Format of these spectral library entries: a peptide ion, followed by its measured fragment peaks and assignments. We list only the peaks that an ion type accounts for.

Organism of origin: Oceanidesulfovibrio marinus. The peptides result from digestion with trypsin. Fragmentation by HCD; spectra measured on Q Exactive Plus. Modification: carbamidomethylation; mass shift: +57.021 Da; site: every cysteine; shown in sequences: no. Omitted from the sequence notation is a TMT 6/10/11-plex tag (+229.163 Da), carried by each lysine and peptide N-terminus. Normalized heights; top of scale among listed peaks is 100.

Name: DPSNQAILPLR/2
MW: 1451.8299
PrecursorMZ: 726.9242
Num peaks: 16
175.119 32 y1
230.170 65 tag ion
345.196 100 b1
368.228 20 y3-NH3
385.255 17 y3
481.315 4 y4-NH3
498.339 7 y4
643.323 3 b4
717.916 8 prec-H2O^2
718.412 13 prec-NH3^2
771.383 4 b5
842.419 13 b6
955.503 13 b7
1068.589 16 b8
1108.646 73 y10
1278.716 3 b10
Estimated probability: 99%